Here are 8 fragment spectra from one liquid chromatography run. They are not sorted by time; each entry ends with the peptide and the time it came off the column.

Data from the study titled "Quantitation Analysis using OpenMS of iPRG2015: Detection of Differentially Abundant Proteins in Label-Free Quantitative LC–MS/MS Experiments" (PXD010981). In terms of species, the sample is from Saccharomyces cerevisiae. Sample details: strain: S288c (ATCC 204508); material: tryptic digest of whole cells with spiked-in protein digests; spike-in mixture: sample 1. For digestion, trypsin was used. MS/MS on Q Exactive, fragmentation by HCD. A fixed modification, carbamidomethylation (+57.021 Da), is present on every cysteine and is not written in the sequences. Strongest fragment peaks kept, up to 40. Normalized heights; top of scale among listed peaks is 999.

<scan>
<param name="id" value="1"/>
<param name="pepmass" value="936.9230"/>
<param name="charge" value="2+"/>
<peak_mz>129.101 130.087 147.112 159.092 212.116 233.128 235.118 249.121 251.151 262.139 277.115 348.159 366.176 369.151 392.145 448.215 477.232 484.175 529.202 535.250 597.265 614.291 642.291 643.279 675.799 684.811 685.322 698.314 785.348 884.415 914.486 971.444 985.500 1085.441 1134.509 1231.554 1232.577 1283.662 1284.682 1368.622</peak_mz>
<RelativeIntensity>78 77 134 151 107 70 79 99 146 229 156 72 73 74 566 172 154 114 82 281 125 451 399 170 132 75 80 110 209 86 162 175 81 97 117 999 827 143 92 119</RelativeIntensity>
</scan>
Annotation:
| m/z | ion |
|---|---|
| 147.112 | y1 |
| 262.139 | y2 |
| 448.215 | y3 |
| 535.250 | y4 |
| 698.314 | y5 |
| 785.348 | y6 |
| 884.415 | y7 |
| 971.444 | y8 |
| 1134.509 | y9 |
| 1231.554 | y10 |
| 1368.622 | y11 |
| 684.811 | y11^2 |
| 277.115 | b2 |
| 392.145 | b3 |
| 642.291 | b5 |
| 129.101 | y1-H2O |
| 130.087 | y1-NH3 |
| 675.799 | y11-H2O^2 |
| 249.121 | a2 |
| 614.291 | a5 |
| 235.118 | int. HP |
| 251.151 | int. IH |
| 366.176 | int. DIH |
| 159.092 | Imm-W |
Leading candidate: FEDIHPYSVSYSWDK
How sure: very high, 99%
Retention time: 71.7 min

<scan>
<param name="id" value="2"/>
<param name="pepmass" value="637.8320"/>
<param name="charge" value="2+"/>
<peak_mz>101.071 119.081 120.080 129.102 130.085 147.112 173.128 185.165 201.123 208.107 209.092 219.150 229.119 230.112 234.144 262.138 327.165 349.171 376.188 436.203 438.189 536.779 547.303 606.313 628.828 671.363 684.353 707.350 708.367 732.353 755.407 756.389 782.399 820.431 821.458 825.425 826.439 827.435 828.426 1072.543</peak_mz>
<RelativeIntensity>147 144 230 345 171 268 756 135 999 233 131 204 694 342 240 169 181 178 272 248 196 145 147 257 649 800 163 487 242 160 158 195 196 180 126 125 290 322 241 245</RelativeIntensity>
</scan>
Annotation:
| m/z | ion |
|---|---|
| 147.112 | y1 |
| 234.144 | y2 |
| 349.171 | y3 |
| 671.363 | y6 |
| 229.119 | b2 |
| 376.188 | b3 |
| 129.102 | y1-H2O |
| 130.085 | y1-NH3 |
| 782.399 | y7-H2O |
| 201.123 | a2 |
| 628.828 | p-H2O^2 |
| 120.080 | Imm-F |
Leading candidate: VEFVEPPKDSK
How sure: high, 90%
Other contenders: QPTQITGLSSDK - very low, 5%
The fragments do not clearly separate these candidates.
Retention time: 42.5 min

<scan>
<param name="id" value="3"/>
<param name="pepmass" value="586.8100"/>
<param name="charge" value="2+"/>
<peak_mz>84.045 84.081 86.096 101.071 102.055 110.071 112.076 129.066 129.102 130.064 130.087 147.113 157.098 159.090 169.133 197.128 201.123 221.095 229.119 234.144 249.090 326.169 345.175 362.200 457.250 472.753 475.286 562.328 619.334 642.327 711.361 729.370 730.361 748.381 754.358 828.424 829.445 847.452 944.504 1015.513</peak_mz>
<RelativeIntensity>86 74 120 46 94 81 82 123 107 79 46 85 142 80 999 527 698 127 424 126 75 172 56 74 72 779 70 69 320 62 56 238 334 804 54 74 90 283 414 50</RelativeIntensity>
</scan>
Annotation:
| m/z | ion |
|---|---|
| 147.113 | y1 |
| 234.144 | y2 |
| 362.200 | y3 |
| 475.286 | y4 |
| 562.328 | y5 |
| 619.334 | y6 |
| 748.381 | y7 |
| 847.452 | y8 |
| 944.504 | y9 |
| 472.753 | y9^2 |
| 229.119 | b2 |
| 326.169 | b3 |
| 129.102 | y1-H2O |
| 130.087 | y1-NH3 |
| 345.175 | y3-NH3 |
| 730.361 | y7-H2O |
| 829.445 | y8-H2O |
| 201.123 | a2 |
| 169.133 | int. PV-CO |
| 197.128 | int. PV |
| 84.045 | Imm-E-H2O |
| 84.081 | Imm-K-NH3 |
| 86.096 | Imm-L/I |
| 101.071 | Imm-Q |
| 102.055 | Imm-E |
Leading candidate: VEPVEGSLQSK
How sure: very high, 99%
Retention time: 37.9 min

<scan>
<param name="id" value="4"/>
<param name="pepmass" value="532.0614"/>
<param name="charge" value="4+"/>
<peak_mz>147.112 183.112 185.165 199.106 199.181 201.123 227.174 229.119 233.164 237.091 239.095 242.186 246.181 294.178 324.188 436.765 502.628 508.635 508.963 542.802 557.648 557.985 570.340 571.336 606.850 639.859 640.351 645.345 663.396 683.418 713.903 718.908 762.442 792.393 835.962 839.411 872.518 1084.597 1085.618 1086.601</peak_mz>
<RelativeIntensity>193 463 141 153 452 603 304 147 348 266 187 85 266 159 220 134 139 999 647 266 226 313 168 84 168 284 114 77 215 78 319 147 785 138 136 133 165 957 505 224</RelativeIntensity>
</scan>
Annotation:
| m/z | ion |
|---|---|
| 147.112 | y1 |
| 246.181 | y2 |
| 872.518 | y7 |
| 436.765 | y7^2 |
| 1084.597 | y9 |
| 542.802 | y9^2 |
| 606.850 | y10^2 |
| 663.396 | y11^2 |
| 713.903 | y12^2 |
| 762.442 | y13^2 |
| 508.635 | y13^3 |
| 835.962 | y14^2 |
| 557.648 | y14^3 |
| 229.119 | b2 |
| 324.188 | b3-H2O |
| 201.123 | a2 |
| 199.106 | int. PT |
| 199.181 | int. LL-CO |
| 227.174 | int. LL |
| 242.186 | int. LK |
| 557.985 | y14^3 isotope |
Leading candidate: EVLLFPTLKPDVLREEVK
How sure: very high, 99%
Retention time: 91.8 min

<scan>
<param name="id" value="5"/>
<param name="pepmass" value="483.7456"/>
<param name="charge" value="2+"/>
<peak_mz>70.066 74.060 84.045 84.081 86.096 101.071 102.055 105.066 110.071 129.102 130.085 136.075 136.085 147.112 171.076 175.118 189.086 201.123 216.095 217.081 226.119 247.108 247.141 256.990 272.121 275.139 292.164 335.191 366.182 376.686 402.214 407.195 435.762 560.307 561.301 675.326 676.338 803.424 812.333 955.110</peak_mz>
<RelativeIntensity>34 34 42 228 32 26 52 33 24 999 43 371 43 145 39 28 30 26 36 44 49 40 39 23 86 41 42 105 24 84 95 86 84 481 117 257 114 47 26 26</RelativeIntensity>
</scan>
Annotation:
| m/z | ion |
|---|---|
| 147.112 | y1 |
| 335.191 | y3 |
| 560.307 | y5 |
| 675.326 | y6 |
| 803.424 | y7 |
| 402.214 | y7^2 |
| 292.164 | b2 |
| 407.195 | b3 |
| 129.102 | y1-H2O |
| 130.085 | y1-NH3 |
| 275.139 | b2-NH3 |
| 171.076 | int. ST-H2O |
| 189.086 | int. ST |
| 216.095 | int. QS |
| 226.119 | int. PQ |
| 70.066 | Imm-P |
| 74.060 | Imm-T |
| 84.045 | Imm-Q-NH3 |
| 84.081 | Imm-K-NH3 |
| 101.071 | Imm-Q |
| 136.075 | Imm-Y |
Leading candidate: YKDPQSTK
How sure: very high, 99%
Retention time: 11.6 min

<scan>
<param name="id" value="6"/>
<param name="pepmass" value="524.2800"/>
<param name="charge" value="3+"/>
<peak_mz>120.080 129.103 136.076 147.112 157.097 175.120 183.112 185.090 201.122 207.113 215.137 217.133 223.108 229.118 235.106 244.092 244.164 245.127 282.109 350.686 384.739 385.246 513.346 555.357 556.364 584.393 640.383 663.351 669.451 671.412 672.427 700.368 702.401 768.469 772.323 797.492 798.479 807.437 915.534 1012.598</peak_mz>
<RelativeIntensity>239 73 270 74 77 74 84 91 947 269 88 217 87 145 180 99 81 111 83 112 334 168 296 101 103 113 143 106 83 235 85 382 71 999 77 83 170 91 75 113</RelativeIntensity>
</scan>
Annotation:
| m/z | ion |
|---|---|
| 147.112 | y1 |
| 513.346 | y4 |
| 584.393 | y5 |
| 671.412 | y6 |
| 768.469 | y7 |
| 384.739 | y7^2 |
| 915.534 | y8 |
| 1012.598 | y9 |
| 229.118 | b2 |
| 129.103 | y1-H2O |
| 663.351 | y12-NH3^2 |
| 201.122 | a2 |
| 157.097 | int. SP-CO |
| 185.090 | int. SP |
| 217.133 | int. PF-CO |
| 244.092 | int. QD |
| 245.127 | int. PF |
| 120.080 | Imm-F |
Leading candidate: DLQDSPFPSAPLRK
How sure: very high, 99%
Retention time: 63.4 min

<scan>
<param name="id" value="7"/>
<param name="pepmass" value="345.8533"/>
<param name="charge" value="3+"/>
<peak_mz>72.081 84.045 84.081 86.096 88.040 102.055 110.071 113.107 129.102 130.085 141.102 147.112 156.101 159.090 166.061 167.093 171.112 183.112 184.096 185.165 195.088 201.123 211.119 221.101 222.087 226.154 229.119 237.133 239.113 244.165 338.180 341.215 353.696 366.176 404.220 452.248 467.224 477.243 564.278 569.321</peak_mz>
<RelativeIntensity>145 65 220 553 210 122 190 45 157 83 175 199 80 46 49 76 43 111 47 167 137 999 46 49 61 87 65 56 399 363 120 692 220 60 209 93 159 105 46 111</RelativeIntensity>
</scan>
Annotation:
| m/z | ion |
|---|---|
| 147.112 | y1 |
| 244.165 | y2 |
| 341.215 | y3 |
| 171.112 | y3^2 |
| 569.321 | y5 |
| 353.696 | y6^2 |
| 404.220 | y7^2 |
| 229.119 | b2 |
| 467.224 | b4 |
| 129.102 | y1-H2O |
| 130.085 | y1-NH3 |
| 226.154 | y2-H2O |
| 452.248 | y4-H2O |
| 88.040 | a1 |
| 201.123 | a2 |
| 211.119 | int. TH-CO |
| 221.101 | int. TH-H2O |
| 237.133 | int. HV |
| 239.113 | int. TH |
| 338.180 | int. THV |
| 366.176 | int. HVE |
| 72.081 | Imm-V |
| 84.045 | Imm-E-H2O |
| 84.081 | Imm-K-NH3 |
| 86.096 | Imm-L/I |
| 102.055 | Imm-E |
| 110.071 | Imm-H |
Leading candidate: DLTHVEPPK
How sure: very high, 99%
Retention time: 39.7 min

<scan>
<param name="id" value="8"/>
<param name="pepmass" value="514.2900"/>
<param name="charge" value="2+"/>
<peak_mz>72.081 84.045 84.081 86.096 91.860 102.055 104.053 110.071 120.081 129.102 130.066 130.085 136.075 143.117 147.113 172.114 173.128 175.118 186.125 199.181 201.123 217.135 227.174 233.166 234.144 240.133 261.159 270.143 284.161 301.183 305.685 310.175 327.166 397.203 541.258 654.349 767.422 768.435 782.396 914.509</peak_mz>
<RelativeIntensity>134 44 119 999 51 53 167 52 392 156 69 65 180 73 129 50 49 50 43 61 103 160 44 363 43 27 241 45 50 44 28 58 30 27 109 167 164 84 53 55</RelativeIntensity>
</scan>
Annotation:
| m/z | ion |
|---|---|
| 147.113 | y1 |
| 310.175 | y2 |
| 397.203 | y3 |
| 541.258 | y5 |
| 654.349 | y6 |
| 767.422 | y7 |
| 914.509 | y8 |
| 261.159 | b2 |
| 129.102 | y1-H2O |
| 130.085 | y1-NH3 |
| 233.166 | a2 |
| 199.181 | int. IL-CO |
| 227.174 | int. IL |
| 84.081 | Imm-K-NH3 |
| 86.096 | Imm-L/I |
| 120.081 | Imm-F |
| 136.075 | Imm-Y |
Leading candidate: IFILGSSYK
How sure: high, 90%
Retention time: 72.9 min